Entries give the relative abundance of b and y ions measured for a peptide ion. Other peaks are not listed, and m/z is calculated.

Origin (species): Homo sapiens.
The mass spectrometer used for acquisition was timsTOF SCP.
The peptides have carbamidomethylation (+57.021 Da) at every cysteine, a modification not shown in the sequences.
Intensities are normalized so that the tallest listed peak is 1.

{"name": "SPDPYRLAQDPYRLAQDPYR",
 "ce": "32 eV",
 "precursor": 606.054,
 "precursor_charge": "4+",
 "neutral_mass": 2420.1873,
 "peaks": [[300.119,0.18,"b3"],[358.672,0.17,"b6 2+"],[435.235,1.00,"y3"],[450.732,0.23,"b8 2+"],[514.762,0.19,"b9 2+"],[639.833,0.40,"y10 2+"],[678.321,0.13,"y5"],[697.347,0.07,"y11 2+"],[749.358,0.13,"y6"],[780.384,0.14,"b13 2+"],[829.420,0.13,"b7"],[853.436,0.18,"y14 2+"],[931.487,0.26,"y15 2+"]]}

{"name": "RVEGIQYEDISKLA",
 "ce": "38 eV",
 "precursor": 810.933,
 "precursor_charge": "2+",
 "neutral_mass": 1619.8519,
 "peaks": [[331.234,0.92,"y3"],[385.219,0.69,"b3"],[418.266,0.88,"y4"],[442.241,0.31,"b4"],[531.350,0.73,"y5"],[555.325,1.00,"b5"],[646.377,0.68,"y6"],[683.383,0.75,"b6"],[775.420,0.31,"y7"],[846.447,0.51,"b7"],[938.483,0.89,"y8"],[975.489,0.27,"b8"],[1066.542,0.46,"y9"],[1090.516,0.57,"b9"],[1290.632,0.37,"b11"]]}

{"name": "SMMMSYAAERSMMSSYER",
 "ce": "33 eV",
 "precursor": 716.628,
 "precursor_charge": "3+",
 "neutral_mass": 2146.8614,
 "peaks": [[219.080,0.49,"b2"],[350.120,0.08,"b3"],[573.755,0.64,"y9 2+"],[638.276,1.00,"y10 2+"],[673.795,0.84,"y11 2+"],[709.314,0.61,"y12 2+"],[790.845,0.59,"y13 2+"],[802.293,0.08,"b7"],[834.361,0.30,"y14 2+"],[899.881,0.83,"y15 2+"],[965.402,0.46,"y16 2+"]]}

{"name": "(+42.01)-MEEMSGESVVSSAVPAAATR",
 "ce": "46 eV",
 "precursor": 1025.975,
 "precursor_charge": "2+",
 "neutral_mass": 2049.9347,
 "peaks": [[303.101,0.67,"b2"],[432.144,0.28,"b3"],[586.331,0.56,"y6"],[843.468,1.00,"y9"],[930.500,0.10,"y10"]]}

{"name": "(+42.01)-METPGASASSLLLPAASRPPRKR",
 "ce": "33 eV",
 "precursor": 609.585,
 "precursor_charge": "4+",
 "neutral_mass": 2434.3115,
 "peaks": [[303.101,1.00,"b2"],[303.214,0.39,"y2"],[404.149,0.45,"b3"],[448.780,0.37,"y7 2+"],[484.299,0.57,"y8 2+"],[556.368,0.40,"y4"],[558.223,0.65,"b5"],[568.344,0.59,"y10 2+"],[624.886,0.57,"y11 2+"],[653.421,0.15,"y5"],[681.428,0.18,"y12 2+"],[737.970,0.52,"y13 2+"],[781.486,0.51,"y14 2+"],[825.002,0.77,"y15 2+"],[860.521,0.35,"y16 2+"],[904.037,0.37,"y17 2+"],[1016.592,0.31,"y20 2+"]]}

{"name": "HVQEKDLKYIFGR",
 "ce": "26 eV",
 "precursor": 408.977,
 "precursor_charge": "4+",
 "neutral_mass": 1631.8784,
 "peaks": [[232.140,0.64,"y2"],[237.135,0.52,"b2"],[365.193,0.70,"b3"],[369.182,0.55,"b6 2+"],[379.209,1.00,"y3"],[492.293,0.53,"y4"],[494.236,0.44,"b4"],[570.332,0.44,"y9 2+"],[571.304,0.81,"b9 2+"],[655.356,0.62,"y5"],[737.358,0.50,"b6"]]}

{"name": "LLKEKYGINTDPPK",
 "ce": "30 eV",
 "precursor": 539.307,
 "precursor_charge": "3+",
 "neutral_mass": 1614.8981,
 "peaks": [[244.166,0.23,"y2"],[341.218,1.00,"y3"],[355.270,0.01,"b3"],[392.714,0.18,"y7 2+"],[416.750,0.08,"b7 2+"],[421.224,0.09,"y8 2+"],[456.245,0.11,"y4"],[484.313,0.11,"b4"],[557.293,0.10,"y5"],[566.803,0.07,"y10 2+"],[580.837,0.11,"b10 2+"],[612.408,0.11,"b5"],[638.351,0.10,"b11 2+"],[671.336,0.04,"y6"],[695.372,0.12,"y12 2+"],[751.914,0.07,"y13 2+"],[775.471,0.06,"b6"],[784.420,0.08,"y7"],[832.493,0.03,"b7"],[841.441,0.01,"y8"],[945.577,0.07,"b8"],[1004.505,0.10,"y9"],[1059.620,0.07,"b9"],[1132.600,0.02,"y10"],[1261.642,0.07,"y11"]]}

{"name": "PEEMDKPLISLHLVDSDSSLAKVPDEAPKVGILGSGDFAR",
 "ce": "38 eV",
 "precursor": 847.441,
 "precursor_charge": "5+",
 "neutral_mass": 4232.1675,
 "peaks": [[393.224,0.55,"y3"],[602.213,0.45,"b5"],[610.343,0.27,"y12 2+"],[694.388,0.64,"y14 2+"],[695.855,0.54,"b12 2+"],[709.326,1.00,"y7"],[730.308,0.69,"b6"],[752.397,0.93,"b13 2+"],[801.932,0.23,"b14 2+"],[822.410,0.27,"y8"],[859.445,0.97,"b15 2+"],[864.949,0.37,"y17 2+"],[935.495,0.10,"y9"],[960.475,0.37,"b17 2+"],[992.516,0.57,"y10"],[1253.645,0.47,"b11"],[1316.732,0.25,"y13"]]}